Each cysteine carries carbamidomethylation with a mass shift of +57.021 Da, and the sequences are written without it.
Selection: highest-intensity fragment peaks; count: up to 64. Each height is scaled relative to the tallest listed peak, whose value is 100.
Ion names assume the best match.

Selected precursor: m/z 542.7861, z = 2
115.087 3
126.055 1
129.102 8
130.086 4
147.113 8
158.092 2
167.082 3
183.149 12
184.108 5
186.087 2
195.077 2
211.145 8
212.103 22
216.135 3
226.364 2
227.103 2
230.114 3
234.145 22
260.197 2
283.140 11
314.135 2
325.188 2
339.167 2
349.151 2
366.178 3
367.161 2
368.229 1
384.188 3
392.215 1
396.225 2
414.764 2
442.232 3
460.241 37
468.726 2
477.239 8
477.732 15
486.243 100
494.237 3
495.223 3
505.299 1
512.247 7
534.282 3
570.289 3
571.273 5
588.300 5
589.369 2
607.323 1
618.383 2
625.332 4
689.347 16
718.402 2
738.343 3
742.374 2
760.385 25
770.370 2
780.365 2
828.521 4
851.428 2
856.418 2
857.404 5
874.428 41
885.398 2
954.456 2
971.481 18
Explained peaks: [(129.102, "y1-H2O"), (130.086, "y1-NH3"), (147.113, "y1"), (158.092, "int. NA-CO"), (183.149, "a2"), (184.108, "int. PN-CO"), (186.087, "int. NA"), (211.145, "b2"), (212.103, "int. PN"), (216.135, "y2-H2O"), (227.103, "int. PE"), (230.114, "int. TQ"), (234.145, "y2"), (283.140, "int. PNA"), (314.135, "int. PES"), (325.188, "b3"), (368.229, "a4"), (384.188, "int. PNAT"), (396.225, "b4"), (442.232, "y4-H2O"), (460.241, "y4"), (477.239, "y9-H2O++"), (477.732, "y9-NH3++"), (486.243, "y9++"), (512.247, "int. PNATQ"), (570.289, "y5-H2O"), (571.273, "y5-NH3"), (588.300, "y5"), (607.323, "b6-H2O"), (625.332, "b6"), (689.347, "y6"), (742.374, "y7-H2O"), (760.385, "y7"), (851.428, "b8"), (856.418, "y8-H2O"), (857.404, "y8-NH3"), (874.428, "y8"), (954.456, "y9-NH3"), (971.481, "y9")]
What it could be:
* IPNATQPESK [99%]
Mods: none
Formula: C46H77N13O17
Monoisotopic mass: 1083.5560 Da
Mass error: +1.5 ppm
Matched intensity: 88%
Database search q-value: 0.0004
Source protein: 14-3-3 protein beta/alpha (YWHAB, P31946)
Protein positions: 108-117
Protein's organism: Homo sapiens
Measured neutral mass: 1083.558 Da
Cleavage: one end was not made by the enzyme

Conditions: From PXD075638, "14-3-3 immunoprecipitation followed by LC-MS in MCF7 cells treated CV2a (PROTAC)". Taxonomy: Homo sapiens. The sample: strain: MCF7; material: cells; extract: pan-14-3-3 immunoprecipitation. Digest: trypsin. The instrument in this experiment was Orbitrap Exploris 480; ions were fragmented by HCD.